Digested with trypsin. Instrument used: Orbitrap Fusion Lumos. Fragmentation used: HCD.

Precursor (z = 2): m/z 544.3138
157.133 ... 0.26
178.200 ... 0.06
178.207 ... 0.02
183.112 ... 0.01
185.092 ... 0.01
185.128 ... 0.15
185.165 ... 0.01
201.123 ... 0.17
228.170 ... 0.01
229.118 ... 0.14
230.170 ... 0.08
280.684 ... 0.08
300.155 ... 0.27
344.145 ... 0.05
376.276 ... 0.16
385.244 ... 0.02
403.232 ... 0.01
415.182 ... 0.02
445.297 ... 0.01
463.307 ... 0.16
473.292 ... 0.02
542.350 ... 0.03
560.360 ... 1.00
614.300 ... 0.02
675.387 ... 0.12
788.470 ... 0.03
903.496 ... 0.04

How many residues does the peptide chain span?
The peptide has 8 residues.

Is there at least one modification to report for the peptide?
Yes - a TMT 6/10/11-plex tag on K8.

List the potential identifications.
ALDLDPSK(tmt)
Estimated confidence: 0.99

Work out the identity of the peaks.
560.360 is y3 | 300.155 is b3 | 157.133 is a2 | 201.123 is LD-28 internal | 376.276 is y1 | 463.307 is y2 | 185.128 is b2 | 229.118 is LD internal | 675.387 is y4 | 230.170 is cleaved tag | 344.145 is DLD internal | 903.496 is y6 | 788.470 is y5 | 542.350 is y3-18 | 185.092 is PS internal | 445.297 is y2-18

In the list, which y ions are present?
y1, y2, y3, y4, y5 and y6.

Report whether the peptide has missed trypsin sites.
Count: 0.

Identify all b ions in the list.
b2 and b3.

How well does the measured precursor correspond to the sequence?
The calculated value is m/z 544.3135, and the resulting error is +0.6 ppm.